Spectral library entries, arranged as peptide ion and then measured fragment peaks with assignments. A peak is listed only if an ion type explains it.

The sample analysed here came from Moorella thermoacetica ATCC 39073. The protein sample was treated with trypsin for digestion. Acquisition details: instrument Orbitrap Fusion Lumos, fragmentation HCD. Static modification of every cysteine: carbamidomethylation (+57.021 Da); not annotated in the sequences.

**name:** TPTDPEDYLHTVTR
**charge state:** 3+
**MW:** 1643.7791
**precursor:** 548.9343
- 1230.615/9 [y10]
- 1133.562/7 [y9]
- 1004.517/15 [y8]
- 889.491/10 [y7]
- 756.307/5 [b7]
- 726.428/13 [y6]
- 723.848/17 [y12^2+]
- 714.843/6 [y12-18^2+]
- 673.324/23 [y11^2+]
- 664.320/5 [y11-18^2+]
- 655.256/5 [PTDPED internal]
- 618.278/4 [PEDYL internal]
- 615.811/100 [y10^2+]
- 613.343/39 [y5]
- 606.805/14 [y10-18^2+]
- 567.284/7 [y9^2+]
- 542.934/7 [parent-18^3+]
- 515.252/33 [y13^3+]
- 502.763/7 [y8^2+]
- 476.283/29 [y4]
- 445.248/6 [y7^2+]
- 415.183/8 [b4]
- 375.237/7 [y3]
- 342.130/13 [DPE internal]
- 314.135/11 [PTD internal]
- 307.175/13 [y5^2+]
- 298.170/6 [y5-18^2+]
- 296.125/5 [PTD-18 internal]
- 227.103/5 [PE internal]
- 199.108/20 [b2]
- 175.119/7 [y1]
- 171.113/24 [a2]
- 136.076/7 [imm(Y)]
Confidence in the match: 99%

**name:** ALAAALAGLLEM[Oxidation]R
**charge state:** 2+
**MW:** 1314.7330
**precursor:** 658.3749
- 996.586/25 [y10-64]
- 989.544/40 [y9]
- 925.550/44 [y9-64]
- 918.507/54 [y8]
- 854.512/59 [y8-64]
- 805.424/100 [y7]
- 741.429/72 [y7-64]
- 734.386/94 [y6]
- 670.391/83 [y6-64]
- 511.327/36 [b6]
- 398.241/70 [b5]
- 370.247/27 [a5]
- 327.202/66 [b4]
- 256.166/96 [b3]
- 214.119/32 [AAA internal]
- 185.129/74 [b2]
- 175.119/54 [y1]
- 157.134/69 [a2]
Confidence in the match: 99%

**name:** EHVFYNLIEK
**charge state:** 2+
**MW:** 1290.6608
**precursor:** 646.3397
- 1025.568/39 [y8]
- 926.499/50 [y7]
- 903.437/16 [b7]
- 885.428/10 [b7-18]
- 790.354/16 [b6]
- 779.430/19 [y6]
- 772.343/13 [b6-18]
- 637.335/14 [parent-18^2+]
- 616.369/12 [y5]
- 581.818/10 [y9^2+]
- 538.266/18 [FYNL internal]
- 502.326/8 [y4]
- 495.235/11 [b4-18]
- 425.182/22 [FYN internal]
- 391.198/11 [YNL internal]
- 389.240/16 [y3]
- 366.177/50 [b3]
- 348.167/30 [b3-18]
- 278.114/9 [YN internal]
- 276.155/24 [y2]
- 267.109/100 [b2]
- 258.145/29 [y2-18]
- 249.098/97 [b2-18]
- 239.114/10 [a2]
- 237.136/7 [HV internal]
- 147.113/18 [y1]
- 136.076/14 [imm(Y)]
- 130.087/11 [y1-17]
- 129.102/15 [y1-18]
- 110.072/13 [imm(H)]
Confidence in the match: 99%